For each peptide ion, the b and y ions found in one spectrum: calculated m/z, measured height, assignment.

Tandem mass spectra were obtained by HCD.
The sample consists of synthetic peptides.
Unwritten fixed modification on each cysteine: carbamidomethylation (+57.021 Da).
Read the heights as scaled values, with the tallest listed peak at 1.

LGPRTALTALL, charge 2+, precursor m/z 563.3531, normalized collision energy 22
132.102=0.06 = y1
245.186=0.27 = y2
316.223=0.04 = y3
405.745=0.07 = b8++
417.271=0.04 = y4
441.264=1.00 = b9++
478.300=0.01 = y9++
497.806=0.73 = b10++
596.352=0.02 = b6
709.436=0.08 = b7
810.483=0.10 = b8
881.520=0.86 = b9
994.604=0.15 = b10

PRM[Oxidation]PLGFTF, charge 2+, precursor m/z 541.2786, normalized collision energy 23
166.086=0.36 = y1
254.161=0.07 = b2
267.134=0.81 = y2
334.681=0.02 = b6++
401.197=0.10 = b3
408.215=0.23 = b7++
414.202=0.05 = y3
458.739=1.00 = b8++
471.224=0.03 = y4
611.333=0.29 = b5
668.355=0.16 = b6
681.361=0.08 = y6
815.423=0.88 = b7
828.396=0.04 = y7
916.471=0.29 = b8
984.497=0.02 = y8

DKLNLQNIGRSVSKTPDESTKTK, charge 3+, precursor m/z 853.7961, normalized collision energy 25
244.129=0.12 = b2
248.160=0.25 = y2
503.756=0.12 = y9++
669.878=0.25 = b12++
693.378=0.25 = y6
713.394=0.12 = b13++
777.442=0.62 = b14++
810.931=0.25 = y15++
827.965=1.00 = b15++
905.457=0.62 = y8
924.495=0.25 = y17++
934.005=0.25 = b17++
988.524=0.38 = y18++
1006.505=0.25 = y9
1045.066=0.25 = y19++
1102.088=0.50 = y20++
1156.614=0.38 = b21++
1158.630=0.38 = y21++